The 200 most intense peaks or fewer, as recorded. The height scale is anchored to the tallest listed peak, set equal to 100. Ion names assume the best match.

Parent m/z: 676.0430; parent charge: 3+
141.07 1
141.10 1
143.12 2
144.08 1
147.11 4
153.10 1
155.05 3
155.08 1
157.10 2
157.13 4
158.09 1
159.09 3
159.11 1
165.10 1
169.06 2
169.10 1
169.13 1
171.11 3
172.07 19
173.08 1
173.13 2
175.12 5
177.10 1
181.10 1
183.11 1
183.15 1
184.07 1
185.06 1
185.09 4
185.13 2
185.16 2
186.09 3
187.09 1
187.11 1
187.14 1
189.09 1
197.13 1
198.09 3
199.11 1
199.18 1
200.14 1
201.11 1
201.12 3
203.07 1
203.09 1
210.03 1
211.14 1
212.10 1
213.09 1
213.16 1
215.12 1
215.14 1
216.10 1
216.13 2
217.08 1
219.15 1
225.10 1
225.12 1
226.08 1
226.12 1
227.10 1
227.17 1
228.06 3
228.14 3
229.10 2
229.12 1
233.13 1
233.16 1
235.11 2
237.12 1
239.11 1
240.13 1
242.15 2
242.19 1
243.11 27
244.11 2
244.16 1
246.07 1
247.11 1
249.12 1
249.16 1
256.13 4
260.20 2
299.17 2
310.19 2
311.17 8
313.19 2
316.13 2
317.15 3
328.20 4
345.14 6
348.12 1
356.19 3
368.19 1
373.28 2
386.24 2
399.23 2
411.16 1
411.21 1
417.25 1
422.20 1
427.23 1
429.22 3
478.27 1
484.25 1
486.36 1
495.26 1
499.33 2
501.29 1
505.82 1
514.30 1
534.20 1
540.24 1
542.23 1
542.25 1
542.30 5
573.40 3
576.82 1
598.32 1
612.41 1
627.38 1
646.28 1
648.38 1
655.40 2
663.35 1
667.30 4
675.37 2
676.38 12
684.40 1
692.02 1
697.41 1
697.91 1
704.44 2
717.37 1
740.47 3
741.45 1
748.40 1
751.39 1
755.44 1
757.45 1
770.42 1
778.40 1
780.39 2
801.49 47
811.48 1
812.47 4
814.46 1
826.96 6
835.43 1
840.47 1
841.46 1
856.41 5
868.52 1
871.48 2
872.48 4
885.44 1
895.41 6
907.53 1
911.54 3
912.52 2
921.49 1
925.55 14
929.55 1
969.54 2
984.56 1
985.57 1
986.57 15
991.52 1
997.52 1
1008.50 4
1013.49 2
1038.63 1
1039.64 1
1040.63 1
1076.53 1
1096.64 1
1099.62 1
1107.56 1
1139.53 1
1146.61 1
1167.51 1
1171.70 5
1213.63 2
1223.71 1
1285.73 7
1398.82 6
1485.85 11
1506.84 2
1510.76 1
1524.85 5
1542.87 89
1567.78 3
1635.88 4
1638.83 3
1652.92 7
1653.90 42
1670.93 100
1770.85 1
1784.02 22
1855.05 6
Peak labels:
m/z 175.12: y1
m/z 1171.70: y11
m/z 1285.73: y12
m/z 1398.82: y13
m/z 1485.85: y14
m/z 1542.87: y15
m/z 1670.93: y16
m/z 1784.02: y17
m/z 1855.05: y18
m/z 172.07: b2
m/z 243.11: b3
m/z 356.19: b4
m/z 484.25: b5
m/z 158.09: y1-NH3
m/z 770.42: y7-NH3
m/z 871.48: y8-NH3
m/z 984.56: y9-NH3
m/z 1524.85: y15-H2O
m/z 1652.92: y16-H2O
m/z 1653.90: y16-NH3
m/z 826.96: y16-H2O(2+)
m/z 155.05: b2-NH3
m/z 225.10: b3-H2O
m/z 226.08: b3-NH3
m/z 144.08: a2
m/z 215.12: a3
m/z 328.20: a4
m/z 143.12: int. GL-CO
m/z 157.13: int. AI-CO
m/z 171.11: int. GL
m/z 173.13: int. SL-CO
m/z 183.11: int. SL-H2O
m/z 185.13: int. AI
m/z 186.09: int. NA
m/z 187.14: int. IT-CO
m/z 197.13: int. IT-H2O
m/z 198.09: int. QS-H2O
m/z 199.18: int. LI-CO
m/z 200.14: int. LN-CO
m/z 201.12: int. SL
m/z 215.14: int. IT
m/z 216.10: int. QS
m/z 227.17: int. LI
m/z 228.14: int. LN
m/z 242.15: int. IQ
m/z 299.17: int. NAI
m/z 313.19: int. AIQ
m/z 427.23: int. NAIQ
m/z 173.08: b2 isotope
m/z 187.09: int. NA isotope
m/z 244.11: b3 isotope
m/z 985.57: y9-NH3 isotope
Shortlist:
#1 GNAIQGSLNGLITAIQSGRR, probable, 90%
PTMs: none
Theoretical neutral mass: 2025.1079 Da
Precursor mass error: -0.4 ppm
Share of listed intensity explained: 59%
Cleavages seen: 9 of 19
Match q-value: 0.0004
Taxon: Nematostella vectensis
Observed mass: 2025.107 Da

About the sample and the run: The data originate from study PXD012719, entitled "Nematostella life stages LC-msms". The sample originates from Nematostella vectensis. Enzyme used for proteolysis: trypsin. Tandem mass spectra were obtained on Q Exactive. Multiply charged fragments may be listed at their singly charged m/z, since the data were charge-deconvoluted.